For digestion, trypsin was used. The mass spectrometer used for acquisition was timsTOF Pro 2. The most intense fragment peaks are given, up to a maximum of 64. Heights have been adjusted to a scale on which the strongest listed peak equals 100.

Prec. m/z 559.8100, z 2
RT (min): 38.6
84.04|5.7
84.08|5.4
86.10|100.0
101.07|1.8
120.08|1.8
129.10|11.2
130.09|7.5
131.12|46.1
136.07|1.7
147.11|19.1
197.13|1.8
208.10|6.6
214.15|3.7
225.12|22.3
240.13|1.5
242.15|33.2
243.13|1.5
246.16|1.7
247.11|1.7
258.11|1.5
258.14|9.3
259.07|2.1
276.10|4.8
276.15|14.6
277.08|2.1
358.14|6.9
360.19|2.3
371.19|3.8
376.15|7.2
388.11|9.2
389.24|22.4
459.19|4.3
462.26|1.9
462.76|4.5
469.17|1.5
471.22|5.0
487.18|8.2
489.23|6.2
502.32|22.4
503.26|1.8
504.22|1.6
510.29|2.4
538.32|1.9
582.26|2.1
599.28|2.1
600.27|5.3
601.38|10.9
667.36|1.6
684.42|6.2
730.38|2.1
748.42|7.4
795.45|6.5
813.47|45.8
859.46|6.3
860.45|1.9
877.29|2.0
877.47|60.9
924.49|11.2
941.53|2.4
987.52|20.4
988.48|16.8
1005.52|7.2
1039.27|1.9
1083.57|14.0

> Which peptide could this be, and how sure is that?
LQEM[Oxidation]VLLEK
ID confidence: 0.99

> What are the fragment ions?
84.04: imm(E-H2O) | 84.08: imm(K-NH3) | 86.10: imm(L/I) | 101.07: imm(Q) | 129.10: y1-H2O | 130.09: y1-NH3 | 147.11: y1 | 214.15: a2 | 225.12: b2-NH3 | 242.15: b2 | 243.13: internal-LE | 247.11: internal-M[Oxidation]V | 258.11: internal-QE | 258.14: y2-H2O | 259.07: internal-EM[Oxidation]-H2O | 276.15: y2 | 277.08: internal-EM[Oxidation] | 358.14: internal-EM[Oxidation]V-H2O | 360.19: internal-M[Oxidation]VL | 371.19: b3 | 376.15: internal-EM[Oxidation]V | 389.24: y3 | 489.23: internal-EM[Oxidation]VL | 502.32: y4 | 503.26: y8²⁺ | 599.28: b5-H2O | 600.27: b5-NH3 | 601.38: y5 | 684.42: y6-CH4SO | 730.38: b6 | 748.42: y6 | 813.47: y7-CH4SO | 859.46: y7-H2O | 860.45: y7-NH3 | 877.47: y7 | 941.53: y8-CH4SO | 987.52: y8-H2O | 988.48: y8-NH3 | 1005.52: y8

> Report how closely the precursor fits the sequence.
Since the calculated m/z is 559.8099, the error works out to +0.1 ppm.

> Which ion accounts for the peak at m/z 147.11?
The peak at m/z 147.11 belongs to y1, i.e. the last residue (K), charge 1+.

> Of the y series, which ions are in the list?
y1, y2, y3, y4, y5, y6, y7 and y8.